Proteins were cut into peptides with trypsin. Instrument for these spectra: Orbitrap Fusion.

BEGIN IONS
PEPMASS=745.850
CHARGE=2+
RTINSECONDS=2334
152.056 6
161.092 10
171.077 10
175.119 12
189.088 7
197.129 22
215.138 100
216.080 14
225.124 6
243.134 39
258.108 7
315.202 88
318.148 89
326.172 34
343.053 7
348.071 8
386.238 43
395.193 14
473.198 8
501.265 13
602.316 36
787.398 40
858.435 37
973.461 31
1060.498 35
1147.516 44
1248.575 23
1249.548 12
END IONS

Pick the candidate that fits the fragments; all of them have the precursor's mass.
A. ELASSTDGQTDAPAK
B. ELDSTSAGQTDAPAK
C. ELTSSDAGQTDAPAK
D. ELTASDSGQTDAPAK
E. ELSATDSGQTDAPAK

C - ELTSSDAGQTDAPAK. Matching the b and y ions to the spectrum gives 7 for A, 8 for B, 11 for C, 8 for D and 7 for E.

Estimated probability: 0.99
Ion assignments:
- y3 +PAK, 315.202
- y4 +A, 386.238
- y5 +D, 501.265
- y6 +T, 602.316
- y8 +GQ, 787.398
- y9 +A, 858.435
- y10 +D, 973.461
- y11 +S, 1060.498
- y12 +S, 1147.516
- y13 +T, 1248.575
- b2 +EL, 243.134
- b2-H2O, 225.124
- b3-H2O, 326.172
- a2, 215.138
- internal-TS-CO, 161.092
- internal-TS-H2O, 171.077
- internal-TS, 189.088